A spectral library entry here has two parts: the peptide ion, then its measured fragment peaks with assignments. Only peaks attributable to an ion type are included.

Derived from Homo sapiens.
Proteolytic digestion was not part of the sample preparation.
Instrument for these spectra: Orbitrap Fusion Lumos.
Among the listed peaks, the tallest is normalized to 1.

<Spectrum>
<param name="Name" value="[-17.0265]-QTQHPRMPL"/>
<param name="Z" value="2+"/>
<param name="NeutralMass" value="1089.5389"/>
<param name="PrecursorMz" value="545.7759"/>
<Mz>101.071 110.071 229.154 254.161 323.134 360.195 385.201 431.224 450.209 460.192 478.203 516.296 613.348 714.330 731.358 750.407 834.404 845.373 862.397 959.452 1090.544</Mz>
<rel>0.012 0.134 0.117 0.018 0.038 0.023 0.016 0.017 0.269 0.011 0.182 0.036 1.000 0.013 0.155 0.252 0.113 0.043 0.162 0.036 0.922</rel>
<annotation>"imm Q" "imm H" "y2" "int(PR)" "b3-H2O" "y3" "int(PRM)" "y7-NH3^2" "a4" "b4-H2O" "b4" "y4" "y5" "b6-NH3" "b6" "y6" "a7" "b7-NH3" "b7" "b8" "precursor"</annotation>
</Spectrum>
Match confidence: very strong, 99%

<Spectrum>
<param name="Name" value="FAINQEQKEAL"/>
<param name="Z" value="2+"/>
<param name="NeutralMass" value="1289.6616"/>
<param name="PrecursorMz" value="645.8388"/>
<Mz>102.055 120.080 132.102 185.129 191.118 203.138 219.113 332.196 460.276 717.375 828.401 1088.539</Mz>
<rel>0.082 0.436 0.164 0.092 0.594 0.202 1.000 0.133 0.413 0.176 0.200 0.213</rel>
<annotation>"imm E" "imm F" "y1" "y2-H2O" "a2" "y2" "b2" "b3" "y4" "y6" "y7-NH3" "b9"</annotation>
</Spectrum>
Match confidence: very strong, 99%

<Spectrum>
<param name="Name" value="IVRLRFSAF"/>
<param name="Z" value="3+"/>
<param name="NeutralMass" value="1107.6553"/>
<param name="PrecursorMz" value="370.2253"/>
<Mz>120.081 166.086 185.165 621.415 638.443 757.515 768.483 785.510 844.548 854.534 855.520 872.550 915.585 943.579 995.575</Mz>
<rel>0.545 0.131 0.022 0.028 0.078 0.018 0.011 0.027 0.302 0.103 0.016 0.288 1.000 0.098 0.099</rel>
<annotation>"imm F" "y1" "a2" "b5-NH3" "b5" "a6" "b6-NH3" "b6" "a7" "b7-H2O" "b7-NH3" "b7" "a8" "b8" "y8"</annotation>
</Spectrum>
Match confidence: very strong, 98%